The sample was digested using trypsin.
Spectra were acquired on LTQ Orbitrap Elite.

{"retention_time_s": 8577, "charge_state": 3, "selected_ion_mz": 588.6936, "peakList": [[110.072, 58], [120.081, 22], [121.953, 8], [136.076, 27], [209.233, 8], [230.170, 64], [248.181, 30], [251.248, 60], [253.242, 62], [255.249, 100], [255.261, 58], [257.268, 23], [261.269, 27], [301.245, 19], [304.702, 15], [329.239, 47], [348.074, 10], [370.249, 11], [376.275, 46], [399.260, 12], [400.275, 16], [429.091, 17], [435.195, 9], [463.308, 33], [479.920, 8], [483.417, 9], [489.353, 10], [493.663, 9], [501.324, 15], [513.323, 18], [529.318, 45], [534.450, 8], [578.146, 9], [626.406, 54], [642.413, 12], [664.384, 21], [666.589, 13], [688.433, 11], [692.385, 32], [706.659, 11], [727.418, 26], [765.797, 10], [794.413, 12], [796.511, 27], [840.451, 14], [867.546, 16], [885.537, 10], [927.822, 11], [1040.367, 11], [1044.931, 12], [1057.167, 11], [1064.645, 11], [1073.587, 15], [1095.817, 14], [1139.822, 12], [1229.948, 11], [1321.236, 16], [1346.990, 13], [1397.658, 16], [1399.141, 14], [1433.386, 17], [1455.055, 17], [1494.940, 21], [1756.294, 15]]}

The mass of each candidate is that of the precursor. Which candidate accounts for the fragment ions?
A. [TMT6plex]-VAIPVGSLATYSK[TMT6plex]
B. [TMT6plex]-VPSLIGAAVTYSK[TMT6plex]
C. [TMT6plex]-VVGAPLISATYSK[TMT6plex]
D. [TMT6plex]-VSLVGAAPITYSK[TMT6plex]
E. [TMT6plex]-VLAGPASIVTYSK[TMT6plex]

Choice B, [TMT6plex]-VPSLIGAAVTYSK[TMT6plex]. Matched b and y fragment ions: 5 for A, 8 for B, 4 for C, 4 for D and 4 for E.

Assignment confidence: 0.99
Matched peaks: {"immonium Y": 136.076, "intact tag": 230.170, "a1": 301.245, "b1": 329.239, "y1": 376.275, "y2": 463.308, "b3": 513.323, "b4": 626.406, "y4": 727.418, "b6": 796.511, "b7": 867.546}